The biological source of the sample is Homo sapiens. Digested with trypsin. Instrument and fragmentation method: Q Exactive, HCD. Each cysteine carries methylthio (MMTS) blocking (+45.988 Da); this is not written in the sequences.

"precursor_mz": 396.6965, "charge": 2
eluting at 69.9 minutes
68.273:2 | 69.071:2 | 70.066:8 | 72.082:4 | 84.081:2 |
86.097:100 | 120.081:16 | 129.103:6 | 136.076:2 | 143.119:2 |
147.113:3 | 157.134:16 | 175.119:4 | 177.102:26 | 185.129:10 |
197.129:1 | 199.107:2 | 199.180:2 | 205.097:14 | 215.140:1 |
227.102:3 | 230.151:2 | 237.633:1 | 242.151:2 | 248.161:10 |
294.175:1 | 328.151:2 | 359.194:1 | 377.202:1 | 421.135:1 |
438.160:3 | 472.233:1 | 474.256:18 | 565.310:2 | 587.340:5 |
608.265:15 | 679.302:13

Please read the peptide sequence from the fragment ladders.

A neutral mass of 791.378 Da follows from the precursor at m/z 396.6965 with charge 2+.

From a start of water plus a proton (19.018), the y ions read from the C-terminal end:
y1 175.119: +156.101 = R
y3 438.160: +263.041 = a gap that could be C(+45.99) + N
y5 608.265: +170.105 = a gap that could be A + V, or G + L/I
y6 679.302: +71.037 = A
How far from the last y ion to MH+? 113.08 = L/I

b ladder, read from the N-terminal end, beginning with a proton (1.007):
b2 185.129: +184.122 = a gap that could be A + L/I
b3 242.151: +57.022 = G

Across the two ladders, b 242.151 to the complement of y 438.160: 113.08 = L/I

Result: LAGL[263.041]R, incomplete where a mass is shown. Leu and Ile weigh the same, so both are written L.

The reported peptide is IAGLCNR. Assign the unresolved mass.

263.041: C[Methylthio]N, 263.040 by calculation
Calculated mass 791.378 Da; observed 791.378 Da.

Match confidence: 98%
Ions assigned:
86.097: immonium L/I
157.134: a2
175.119: y1
185.129: b2
242.151: b3
421.135: y3-NH3
438.160: y3
608.265: y5
679.302: y6